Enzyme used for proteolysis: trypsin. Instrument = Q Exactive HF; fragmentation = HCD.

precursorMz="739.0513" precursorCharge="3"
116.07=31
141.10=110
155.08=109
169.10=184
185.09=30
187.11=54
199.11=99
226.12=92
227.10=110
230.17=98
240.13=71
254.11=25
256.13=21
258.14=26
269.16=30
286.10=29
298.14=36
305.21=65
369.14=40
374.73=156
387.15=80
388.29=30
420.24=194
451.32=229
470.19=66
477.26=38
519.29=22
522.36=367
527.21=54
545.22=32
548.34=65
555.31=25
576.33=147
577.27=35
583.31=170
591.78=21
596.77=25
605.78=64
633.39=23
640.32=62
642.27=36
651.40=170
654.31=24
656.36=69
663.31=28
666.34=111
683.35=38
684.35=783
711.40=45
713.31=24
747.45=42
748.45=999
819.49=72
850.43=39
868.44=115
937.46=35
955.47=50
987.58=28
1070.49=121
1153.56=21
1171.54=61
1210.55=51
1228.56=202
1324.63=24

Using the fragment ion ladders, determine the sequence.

Converting the precursor at m/z 739.0513 (3+) to neutral mass gives 2214.132 Da.

Take water plus a proton (19.018) as the start and read the y series from the C-terminus:
y1 451.32: +432.30 = K(+304.21)
y2 522.36: +71.04 = A
y3 651.40: +129.04 = E
y4 748.45: +97.05 = P
y5 819.49: +71.04 = A
y7 987.58: +168.09 = perhaps A + P (order unknown)
Delta mass, final y ion to intact peptide (MH+): 1227.56 = an open gap

Reading from the N-terminal end, the b series starts at a proton (1.007):
b1 420.24: +419.23 = D with the terminal +304.21
b2 583.31: +163.07 = Y
b3 684.35: +101.04 = T
b5 868.44: +184.09 = perhaps P + S (order unknown)
b6 955.47: +87.03 = S
b7 1070.49: +115.02 = D
b8 1171.54: +101.05 = T
b9 1228.56: +57.02 = G

From these steps alone: [+304.2071]-DYT[184.09]SDTG[168.09]APEAK[+304.2071].

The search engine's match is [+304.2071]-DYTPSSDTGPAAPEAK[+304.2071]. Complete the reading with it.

The gap of 184.09 is PS, calculated 184.085.
The gap of 168.09 is PA, calculated 168.090.
Calculated mass 2214.130 Da; observed 2214.132 Da.

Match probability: 99%
Assigned peaks:
| m/z | ion |
|---|---|
| 141.10 | internal-PA-CO |
| 155.08 | internal-GP |
| 169.10 | internal-PA |
| 185.09 | internal-PS |
| 199.11 | internal-TP |
| 226.12 | internal-GPA |
| 227.10 | internal-PE |
| 240.13 | internal-PAA |
| 256.13 | internal-TGP |
| 298.14 | internal-APE |
| 305.21 | intact tag |
| 374.73 | y4(2+) |
| 387.15 | internal-PSSD |
| 420.24 | b1 |
| 451.32 | y1 |
| 522.36 | y2 |
| 545.22 | internal-PSSDTG |
| 555.31 | a2 |
| 583.31 | b2 |
| 633.39 | y3-H2O |
| 651.40 | y3 |
| 656.36 | a3 |
| 666.34 | b3-H2O |
| 684.35 | b3 |
| 748.45 | y4 |
| 819.49 | y5 |
| 850.43 | b5-H2O |
| 868.44 | b5 |
| 937.46 | b6-H2O |
| 955.47 | b6 |
| 987.58 | y7 |
| 1070.49 | b7 |
| 1171.54 | b8 |
| 1210.55 | b9-H2O |
| 1228.56 | b9 |